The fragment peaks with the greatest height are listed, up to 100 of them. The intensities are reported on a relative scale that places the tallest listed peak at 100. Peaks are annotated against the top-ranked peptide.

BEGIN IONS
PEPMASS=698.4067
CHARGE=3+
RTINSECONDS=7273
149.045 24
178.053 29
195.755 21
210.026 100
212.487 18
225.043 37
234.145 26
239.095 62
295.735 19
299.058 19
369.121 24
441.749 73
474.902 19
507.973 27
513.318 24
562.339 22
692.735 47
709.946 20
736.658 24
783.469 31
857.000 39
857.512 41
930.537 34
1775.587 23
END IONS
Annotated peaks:
441.749 b7++
692.735 p-NH3+++
857.000 b14++
930.537 b15++
783.469 b13++
234.145 y2
Proposed sequence: RQVVRQDVKPLVFFFSK (fairly confident, 90%)
Molecular formula: C99H157N27O23
Calculated mass: 2092.1946 Da
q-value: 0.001
From protein: Transketolase-like pyrimidine-binding domain-containing protein (ECC02_003655, A0A7J6YAD1)
Protein positions: 825-841
Organism: Trypanosoma cruzi
Order not shown by the fragments: R1-D7, V8-F13, S16-K17

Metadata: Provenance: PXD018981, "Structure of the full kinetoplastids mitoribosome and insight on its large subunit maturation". Species in the dataset: Leishmania tarentolae and Trypanosoma cruzi cruzi. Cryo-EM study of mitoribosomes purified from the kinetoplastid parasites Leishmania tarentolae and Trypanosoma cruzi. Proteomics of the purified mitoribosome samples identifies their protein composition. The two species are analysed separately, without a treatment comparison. Proteolytic enzyme: trypsin. Which instrument? Q Exactive.